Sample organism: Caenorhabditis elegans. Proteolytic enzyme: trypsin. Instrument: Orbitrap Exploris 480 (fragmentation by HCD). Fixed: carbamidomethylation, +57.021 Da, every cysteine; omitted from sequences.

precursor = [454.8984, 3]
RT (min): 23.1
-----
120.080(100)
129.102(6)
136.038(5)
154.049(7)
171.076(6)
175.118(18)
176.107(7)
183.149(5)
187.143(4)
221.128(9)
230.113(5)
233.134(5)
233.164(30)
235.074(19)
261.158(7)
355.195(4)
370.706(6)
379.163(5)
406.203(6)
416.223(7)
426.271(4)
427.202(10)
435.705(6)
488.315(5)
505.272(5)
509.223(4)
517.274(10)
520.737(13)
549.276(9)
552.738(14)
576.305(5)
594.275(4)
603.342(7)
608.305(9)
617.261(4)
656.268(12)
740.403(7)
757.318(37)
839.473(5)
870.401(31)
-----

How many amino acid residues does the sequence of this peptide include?
Residue count: 11.

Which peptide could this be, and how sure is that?
FTQM[Oxidation]VHDIVTR (prob. 0.99)

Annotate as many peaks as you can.
120.080 (Imm-F); 175.118 (y1); 608.305 (y10^2+); 549.276 (y9-NH3^2+); 221.128 (a2); 740.403 (y6); 603.342 (y5); 370.706 (y6^2+); 839.473 (y7); 576.305 (y10-CH4SO^2+); 488.315 (y4)